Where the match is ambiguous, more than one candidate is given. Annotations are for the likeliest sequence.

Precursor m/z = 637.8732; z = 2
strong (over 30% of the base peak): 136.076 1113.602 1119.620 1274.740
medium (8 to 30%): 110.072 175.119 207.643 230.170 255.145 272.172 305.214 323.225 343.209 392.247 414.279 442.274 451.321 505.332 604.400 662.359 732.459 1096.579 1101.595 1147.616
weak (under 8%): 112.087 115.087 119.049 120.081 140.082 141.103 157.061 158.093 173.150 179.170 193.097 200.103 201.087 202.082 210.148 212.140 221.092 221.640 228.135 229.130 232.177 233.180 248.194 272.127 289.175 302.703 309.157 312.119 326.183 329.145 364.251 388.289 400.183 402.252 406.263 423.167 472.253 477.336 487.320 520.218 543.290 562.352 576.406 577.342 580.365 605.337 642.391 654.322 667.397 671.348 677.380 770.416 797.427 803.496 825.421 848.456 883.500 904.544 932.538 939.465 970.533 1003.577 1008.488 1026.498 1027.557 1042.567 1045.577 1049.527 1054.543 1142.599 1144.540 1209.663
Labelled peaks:
175.119	y1+ +R
272.172	y2+ +P
343.209	y3+ +A
472.253	y4+ +E
543.290	y5+ +A
671.348	y6+ +Q
770.416	y7+ +V
883.500	y8+ +L
392.247	b1+ +[TMTpro]-S
505.332	b2+ +L
604.400	b3+ +V
732.459	b4+ +Q
803.496	b5+ +A
932.538	b6+ +E
1003.577	b7+ +A
158.093	y1-NH3+
255.145	y2-NH3+
326.183	y3-NH3+
654.322	y6-NH3+
487.320	b2-H2O+
364.251	a1+
477.336	a2+
576.406	a3+
904.544	a6+
1274.740	prec+
272.127	int. AEA
329.145	int. QAE
400.183	int. QAEA
112.087	imm R-NH3
305.214	intact tag
Top candidate: [TMTpro]-SLVQAEAPR
Assignment confidence: confident
PTMs: a TMTpro tag on the N-terminus
Chemical formula: C49[13C]7H96N14[15N]2O17
Monoisotopic mass: 1273.7315 Da
Mass error: +0.3 ppm
Matched intensity: 31%
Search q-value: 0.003
Source protein: Mitochondrial import inner membrane translocase subunit Tim29 (TIMM29, Q9BSF4)
Protein positions: 252-260
Protein's organism: Homo sapiens
Specificity: one end was not made by the enzyme
Stretches of unproven order: none

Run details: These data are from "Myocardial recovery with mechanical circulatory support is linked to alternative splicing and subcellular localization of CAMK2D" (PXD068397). organism=Homo sapiens. The digesting enzyme was trypsin. Instrument = Q Exactive HF-X. Multiply charged fragments may be listed at their singly charged m/z, since the data were charge-deconvoluted.